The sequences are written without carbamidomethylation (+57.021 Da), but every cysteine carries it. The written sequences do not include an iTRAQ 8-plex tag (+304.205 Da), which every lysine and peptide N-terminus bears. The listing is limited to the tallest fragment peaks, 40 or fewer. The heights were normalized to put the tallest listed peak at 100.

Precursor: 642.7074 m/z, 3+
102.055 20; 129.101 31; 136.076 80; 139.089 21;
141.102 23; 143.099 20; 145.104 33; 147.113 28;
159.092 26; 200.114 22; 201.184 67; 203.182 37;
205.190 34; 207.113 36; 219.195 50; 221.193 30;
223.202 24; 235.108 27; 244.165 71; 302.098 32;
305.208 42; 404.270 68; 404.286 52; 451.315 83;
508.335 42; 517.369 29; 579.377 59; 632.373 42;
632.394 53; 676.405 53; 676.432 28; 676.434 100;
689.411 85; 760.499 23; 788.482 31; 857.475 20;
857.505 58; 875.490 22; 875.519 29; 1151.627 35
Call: VLDGVSFEVPAGK (99%)
PTMs: only the fixed ones
Chemical formula: C74[13C]14H144N20[15N]2O25
Cleavages seen: 11 of 12
Taxon: Felis catus
Neutral mass: 1925.100 Da
Order taken from the database: F7-E8
Identified fragments: imm E = 102.055; b1 = 404.286; y1 = 451.315; y2 = 508.335; b2 = 517.369; y3 = 579.377; b3 = 632.394; y4 = 676.432; b4 = 689.411; b5 = 788.482; b6-H2O = 857.505; b6 = 875.519; b8 = 1151.627

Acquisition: Sample species: Felis catus. The proteins were cleaved with trypsin. The peptides were measured on TripleTOF 5600.